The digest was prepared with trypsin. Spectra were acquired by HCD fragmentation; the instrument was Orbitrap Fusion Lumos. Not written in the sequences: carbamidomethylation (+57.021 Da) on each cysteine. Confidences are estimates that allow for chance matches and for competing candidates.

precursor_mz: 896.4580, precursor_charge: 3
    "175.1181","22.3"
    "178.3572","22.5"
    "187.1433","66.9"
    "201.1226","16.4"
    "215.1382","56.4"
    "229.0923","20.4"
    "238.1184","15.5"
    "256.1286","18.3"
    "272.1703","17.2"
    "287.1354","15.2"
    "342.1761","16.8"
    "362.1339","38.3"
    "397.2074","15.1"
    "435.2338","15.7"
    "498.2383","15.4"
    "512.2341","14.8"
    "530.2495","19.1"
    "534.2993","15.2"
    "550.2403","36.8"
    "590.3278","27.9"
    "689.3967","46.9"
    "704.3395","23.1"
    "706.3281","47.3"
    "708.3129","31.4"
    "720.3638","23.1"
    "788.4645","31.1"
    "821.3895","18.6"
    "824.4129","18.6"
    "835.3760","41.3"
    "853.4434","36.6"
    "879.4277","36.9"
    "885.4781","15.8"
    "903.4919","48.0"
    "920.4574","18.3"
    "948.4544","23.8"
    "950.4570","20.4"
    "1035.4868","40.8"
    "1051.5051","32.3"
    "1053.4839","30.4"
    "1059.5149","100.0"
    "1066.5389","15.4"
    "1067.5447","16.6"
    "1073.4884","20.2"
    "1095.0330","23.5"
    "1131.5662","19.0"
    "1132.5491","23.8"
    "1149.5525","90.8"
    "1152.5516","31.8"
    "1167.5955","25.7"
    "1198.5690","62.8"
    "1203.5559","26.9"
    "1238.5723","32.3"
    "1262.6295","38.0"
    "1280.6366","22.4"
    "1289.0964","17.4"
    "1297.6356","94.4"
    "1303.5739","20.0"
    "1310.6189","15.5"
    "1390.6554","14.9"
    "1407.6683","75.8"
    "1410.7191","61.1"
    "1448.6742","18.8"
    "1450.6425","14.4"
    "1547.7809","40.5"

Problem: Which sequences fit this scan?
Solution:
1. HPELIVVDYTIPSAVNDNAELYSK	99%

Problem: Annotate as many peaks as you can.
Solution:
  397.2074 y3
  824.4129 y7
  1053.4839 y9
  1152.5516 y10
  1310.6189 y12
  1407.6683 y13
  704.3395 y13^2
  950.4570 y17^2
  590.3278 b5
  689.3967 b6
  788.4645 b7
  903.4919 b8
  1167.5955 b10
  1390.6554 y13-NH3
  885.4781 b8-H2O
  238.1184 int(PSA-H2O)
  256.1286 int(PSA)
Further peaks fit a co-eluting peptide: ITGDDAPGETWHIVFTTEGEVPYR/3 at m/z 897.43, with y1 175.1181, b2 215.1382, y3 435.2338, y4 534.2993, y6 720.3638, y9 1051.5051, y10 1198.5690, y11 1297.6356, y12 1410.7191, y13 1547.7809